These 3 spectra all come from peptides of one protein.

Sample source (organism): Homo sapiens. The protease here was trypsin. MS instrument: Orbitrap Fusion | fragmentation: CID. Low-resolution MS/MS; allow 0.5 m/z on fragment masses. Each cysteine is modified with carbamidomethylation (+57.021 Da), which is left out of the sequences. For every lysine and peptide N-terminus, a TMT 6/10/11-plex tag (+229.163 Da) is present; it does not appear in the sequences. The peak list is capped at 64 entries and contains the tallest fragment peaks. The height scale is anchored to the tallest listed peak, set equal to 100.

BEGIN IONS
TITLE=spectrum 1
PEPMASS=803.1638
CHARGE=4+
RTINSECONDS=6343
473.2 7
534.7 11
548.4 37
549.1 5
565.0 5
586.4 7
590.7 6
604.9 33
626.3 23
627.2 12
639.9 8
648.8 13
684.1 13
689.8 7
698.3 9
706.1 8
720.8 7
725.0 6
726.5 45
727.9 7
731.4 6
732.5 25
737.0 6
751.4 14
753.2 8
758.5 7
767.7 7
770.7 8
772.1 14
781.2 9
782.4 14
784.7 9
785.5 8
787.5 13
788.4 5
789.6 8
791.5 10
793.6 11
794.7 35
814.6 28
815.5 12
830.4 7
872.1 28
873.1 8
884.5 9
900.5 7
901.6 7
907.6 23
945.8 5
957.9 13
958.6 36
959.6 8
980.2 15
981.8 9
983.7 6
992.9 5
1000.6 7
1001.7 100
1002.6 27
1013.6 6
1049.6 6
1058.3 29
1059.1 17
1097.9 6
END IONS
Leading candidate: GSVILDSGHLSTASSSDDLKGEEGSFR
Certainty: near certain, 99%
Identified fragments:
* 473.2 = b3
* 548.4 = b9++
* 586.4 = b4
* 604.9 = b10++
* 626.3 = y9++
* 684.1 = y10++
* 781.2 = y7
* 814.6 = b6
* 815.5 = b6 isotope
* 872.1 = y14++
* 901.6 = b7
* 907.6 = y15++
* 958.6 = b8
* 959.6 = b8 isotope
* 980.2 = b18++
* 1001.7 = y17++
* 1058.3 = y18++

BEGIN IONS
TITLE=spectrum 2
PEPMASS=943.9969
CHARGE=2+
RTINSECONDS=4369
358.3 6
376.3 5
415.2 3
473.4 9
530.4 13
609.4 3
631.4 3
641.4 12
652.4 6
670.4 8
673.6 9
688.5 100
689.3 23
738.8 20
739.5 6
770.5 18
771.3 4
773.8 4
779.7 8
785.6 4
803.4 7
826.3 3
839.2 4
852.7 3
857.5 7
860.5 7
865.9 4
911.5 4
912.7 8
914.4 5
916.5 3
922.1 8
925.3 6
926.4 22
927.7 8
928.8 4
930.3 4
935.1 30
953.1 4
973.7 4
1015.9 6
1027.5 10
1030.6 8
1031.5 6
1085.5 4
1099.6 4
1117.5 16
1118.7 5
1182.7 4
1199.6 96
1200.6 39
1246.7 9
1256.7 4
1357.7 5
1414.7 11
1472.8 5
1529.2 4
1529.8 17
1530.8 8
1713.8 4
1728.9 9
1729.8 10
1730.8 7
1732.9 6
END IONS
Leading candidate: QGPEESGLGDGTGPK
Certainty: near certain, 99%
Identified fragments:
* 376.3 = y1
* 415.2 = b2
* 473.4 = y2
* 530.4 = y3
* 631.4 = y4
* 641.4 = b4
* 670.4 = y5-H2O
* 688.5 = y5
* 689.3 = y5 isotope
* 770.5 = b5
* 771.3 = b5 isotope
* 785.6 = y6-H2O
* 803.4 = y6
* 857.5 = b6
* 860.5 = y7
* 914.4 = b7
* 935.1 = prec-H2O++
* 973.7 = y8
* 1027.5 = b8
* 1030.6 = y9
* 1031.5 = y9 isotope
* 1099.6 = y10-H2O
* 1117.5 = y10
* 1118.7 = y10 isotope
* 1182.7 = b10-NH3
* 1199.6 = b10
* 1200.6 = b10 isotope
* 1246.7 = y11
* 1256.7 = b11
* 1357.7 = b12
* 1414.7 = b13
* 1472.8 = y13
* 1529.8 = y14
* 1530.8 = y14 isotope

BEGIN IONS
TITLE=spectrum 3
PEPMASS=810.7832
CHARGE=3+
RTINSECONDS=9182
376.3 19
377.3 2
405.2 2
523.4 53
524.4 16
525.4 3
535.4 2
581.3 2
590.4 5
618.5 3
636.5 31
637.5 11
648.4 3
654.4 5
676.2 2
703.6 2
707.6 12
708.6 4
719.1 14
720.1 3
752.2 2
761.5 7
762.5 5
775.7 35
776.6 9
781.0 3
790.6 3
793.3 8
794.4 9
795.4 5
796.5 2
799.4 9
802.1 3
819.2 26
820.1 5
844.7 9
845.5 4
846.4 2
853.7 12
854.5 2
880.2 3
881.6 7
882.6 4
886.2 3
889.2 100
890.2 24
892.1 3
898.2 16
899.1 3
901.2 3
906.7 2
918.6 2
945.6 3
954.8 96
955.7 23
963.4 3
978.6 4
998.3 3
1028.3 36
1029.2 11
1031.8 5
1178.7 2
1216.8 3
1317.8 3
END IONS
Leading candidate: AAYLLGCSLEELSSAIFK
Certainty: near certain, 99%
Identified fragments:
* 376.3 = y1
* 377.3 = y1 isotope
* 523.4 = y2
* 524.4 = y2 isotope
* 535.4 = b3
* 636.5 = y3
* 637.5 = y3 isotope
* 648.4 = b4
* 654.4 = b10++
* 707.6 = y4
* 708.6 = y4 isotope
* 719.1 = b11++
* 761.5 = b5
* 775.7 = b12++
* 790.6 = a6
* 794.4 = y5
* 795.4 = y5 isotope
* 819.2 = b13++
* 853.7 = b14-H2O++
* 881.6 = y6
* 882.6 = y6 isotope
* 889.2 = b15-H2O++
* 892.1 = y14++
* 898.2 = b15++
* 954.8 = b16++
* 978.6 = b7
* 1028.3 = b17++
* 1178.7 = b9

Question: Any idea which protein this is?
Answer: Unconventional myosin-XVIIIa (MYO18A, Q92614).